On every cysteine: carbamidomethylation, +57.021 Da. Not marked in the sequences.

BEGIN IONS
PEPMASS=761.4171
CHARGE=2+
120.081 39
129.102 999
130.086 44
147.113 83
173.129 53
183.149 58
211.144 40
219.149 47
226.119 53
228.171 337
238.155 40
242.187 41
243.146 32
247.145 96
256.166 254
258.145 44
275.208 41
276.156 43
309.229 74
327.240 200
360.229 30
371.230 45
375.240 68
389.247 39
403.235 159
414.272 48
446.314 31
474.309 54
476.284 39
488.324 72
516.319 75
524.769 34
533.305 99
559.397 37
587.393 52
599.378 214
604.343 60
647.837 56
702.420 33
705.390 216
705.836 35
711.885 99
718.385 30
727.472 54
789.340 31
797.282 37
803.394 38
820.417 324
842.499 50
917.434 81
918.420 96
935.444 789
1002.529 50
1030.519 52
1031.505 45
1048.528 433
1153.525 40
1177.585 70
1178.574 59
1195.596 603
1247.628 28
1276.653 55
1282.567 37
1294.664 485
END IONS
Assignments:
- 147.11: y_1 +K
- 275.21: y_2 +K
- 389.25: y_3 +N
- 476.28: y_4 +S
- 533.31: y_5 +G
- 604.34: y_6 +A
- 705.39: y_7 +T
- 820.42: y_8 +D
- 935.44: y_9 +N[Deamidated]
- 1048.53: y_10 +L
- 524.77: y_10²⁺
- 1195.60: y_11 +F
- 1294.66: y_12 +V
- 647.84: y_12²⁺
- 711.89: y_13²⁺ +K
- 228.17: b_2 +VK
- 327.24: b_3 +V
- 474.31: b_4 +F
- 587.39: b_5 +L
- 702.42: b_6 +N[Deamidated]
- 1247.63: b_12
- 129.10: y_1-H2O
- 130.09: y_1-NH3
- 803.39: y_8-NH3
- 917.43: y_9-H2O
- 918.42: y_9-NH3
- 1030.52: y_10-H2O
- 1031.51: y_10-NH3
- 1177.59: y_11-H2O
- 1178.57: y_11-NH3
- 1276.65: y_12-H2O
- 211.14: b_2-NH3
- 309.23: b_3-H2O
- 446.31: a_4
- 559.40: a_5
- 219.15: int(VF-CO)
- 243.15: int(NK)
- 247.15: int(VF)
- 360.23: int(VFL)
- 375.24: int(KVF)
- 488.32: int(KVFL)
- 120.08: immonium F
Potential peptides: {"VKVFLN[Deamidated]DTAGSNKK": "99%"}
Molecular formula: C67H112N18O22
Calculated monoisotopic mass: 1520.8199 Da
Precursor mass error: -0.1 ppm
Observed mass: 1520.820 Da

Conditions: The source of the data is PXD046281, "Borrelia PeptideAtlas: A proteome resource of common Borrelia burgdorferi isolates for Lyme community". The sample analysed here came from Borreliella burgdorferi. Sample conditions: run type: fraction series; strain: B31-5A4; extract: total proteome, high pH reversed-phase fractionation; fraction: fraction 7.